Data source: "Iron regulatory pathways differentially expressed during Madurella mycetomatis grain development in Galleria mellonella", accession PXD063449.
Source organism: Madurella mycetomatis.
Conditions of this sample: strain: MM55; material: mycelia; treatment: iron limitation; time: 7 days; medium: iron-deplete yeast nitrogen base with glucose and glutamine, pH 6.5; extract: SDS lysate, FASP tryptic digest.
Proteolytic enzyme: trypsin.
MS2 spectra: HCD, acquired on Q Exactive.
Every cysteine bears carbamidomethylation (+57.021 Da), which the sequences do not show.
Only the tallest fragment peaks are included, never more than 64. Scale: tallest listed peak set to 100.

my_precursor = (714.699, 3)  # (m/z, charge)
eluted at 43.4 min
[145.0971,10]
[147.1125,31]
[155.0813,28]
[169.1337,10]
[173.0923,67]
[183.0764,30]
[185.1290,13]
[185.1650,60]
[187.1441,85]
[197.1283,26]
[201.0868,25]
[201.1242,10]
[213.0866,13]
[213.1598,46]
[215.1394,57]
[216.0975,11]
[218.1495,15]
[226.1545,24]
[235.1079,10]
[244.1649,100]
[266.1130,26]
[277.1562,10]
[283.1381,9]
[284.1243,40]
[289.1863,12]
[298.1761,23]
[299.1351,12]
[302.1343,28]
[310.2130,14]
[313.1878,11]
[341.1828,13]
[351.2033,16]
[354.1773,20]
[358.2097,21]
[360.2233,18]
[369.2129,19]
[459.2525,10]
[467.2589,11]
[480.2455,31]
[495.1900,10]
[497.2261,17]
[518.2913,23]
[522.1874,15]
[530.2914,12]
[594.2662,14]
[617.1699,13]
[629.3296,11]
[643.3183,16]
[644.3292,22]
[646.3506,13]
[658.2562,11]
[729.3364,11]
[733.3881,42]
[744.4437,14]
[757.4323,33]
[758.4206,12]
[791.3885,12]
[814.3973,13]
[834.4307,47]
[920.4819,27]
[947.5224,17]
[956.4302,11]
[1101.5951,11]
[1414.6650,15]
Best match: EATLTLVEGGNHYLNATNPK
Estimated confidence: confident, 99%
Modified residues: none; Formula: C93H148N26O32; Calculated mass: 2141.0753 Da; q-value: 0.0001; Source protein: Dihydrolipoyllysine-residue acetyltransferase component of acetoin cleaving system (MMYC01_207741, A0A175VWF8); Order not shown by the fragments: E1-A2, L4-V7, G9-H12, Y13-L14
Peaks accounted for:
* 147.1125 = y1
* 173.0923 = a2
* 183.0764 = b2-H2O
* 201.0868 = b2
* 226.1545 = y2-H2O
* 244.1649 = y2
* 284.1243 = b3-H2O
* 302.1343 = b3
* 341.1828 = y3-NH3
* 358.2097 = y3
* 459.2525 = y4
* 530.2914 = y5
* 643.3183 = y12^2
* 644.3292 = y6
* 920.4819 = y8
* 1414.6650 = y13